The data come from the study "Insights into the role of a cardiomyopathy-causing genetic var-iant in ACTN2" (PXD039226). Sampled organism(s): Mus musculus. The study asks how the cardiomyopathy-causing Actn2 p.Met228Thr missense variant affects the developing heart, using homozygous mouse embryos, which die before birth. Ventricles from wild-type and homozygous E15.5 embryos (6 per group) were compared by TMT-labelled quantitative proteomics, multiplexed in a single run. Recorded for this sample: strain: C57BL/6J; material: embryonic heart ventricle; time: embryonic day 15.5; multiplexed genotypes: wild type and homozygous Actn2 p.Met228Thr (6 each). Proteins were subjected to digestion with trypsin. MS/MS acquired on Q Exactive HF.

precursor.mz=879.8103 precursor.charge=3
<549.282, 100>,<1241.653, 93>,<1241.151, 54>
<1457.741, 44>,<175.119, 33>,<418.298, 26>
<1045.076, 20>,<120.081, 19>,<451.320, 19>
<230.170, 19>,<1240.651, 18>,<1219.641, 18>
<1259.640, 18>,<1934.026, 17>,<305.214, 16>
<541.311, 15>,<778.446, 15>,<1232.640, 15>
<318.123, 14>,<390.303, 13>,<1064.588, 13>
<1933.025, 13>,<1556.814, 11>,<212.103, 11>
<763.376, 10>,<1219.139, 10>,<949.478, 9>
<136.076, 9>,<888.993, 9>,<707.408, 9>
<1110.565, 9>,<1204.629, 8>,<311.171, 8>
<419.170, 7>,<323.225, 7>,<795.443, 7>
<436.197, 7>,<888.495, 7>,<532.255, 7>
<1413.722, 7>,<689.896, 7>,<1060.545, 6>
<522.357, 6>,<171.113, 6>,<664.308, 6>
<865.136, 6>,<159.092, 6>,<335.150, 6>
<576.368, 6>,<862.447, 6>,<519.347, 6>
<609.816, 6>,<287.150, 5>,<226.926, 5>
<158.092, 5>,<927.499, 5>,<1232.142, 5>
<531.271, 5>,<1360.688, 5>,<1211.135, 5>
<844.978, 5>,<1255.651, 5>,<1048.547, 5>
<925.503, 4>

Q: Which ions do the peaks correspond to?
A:
175.12 → y1
335.15 → y2
436.20 → y3
549.28 → y4
664.31 → y5
763.38 → y6
862.45 → y7
949.48 → y8
1048.55 → y9
1259.64 → y11
1360.69 → y12
1457.74 → y13
1556.81 → y14
1110.57 → y20++
418.30 → b1
519.35 → b2
576.37 → b3
707.41 → b4
778.45 → b5
541.31 → b7++
689.90 → b10++
795.44 → b12++
844.98 → b13++
888.50 → b14++
1045.08 → b17++
158.09 → y1-NH3
318.12 → y2-NH3
419.17 → y3-NH3
531.27 → y4-H2O
532.26 → y4-NH3
1064.59 → b7-NH3
390.30 → a1
212.10 → internal-PN
311.17 → internal-PNV
120.08 → imm F
305.21 → intact tag
888.99 → b14++ M+1

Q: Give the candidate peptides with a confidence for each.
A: [TMTpro]-LTGMAFRVPTPNVSVVDLTC[Carbamidomethyl]R - 99%

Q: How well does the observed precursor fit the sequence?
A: The computed m/z is 879.8107; the error is therefore -0.5 ppm.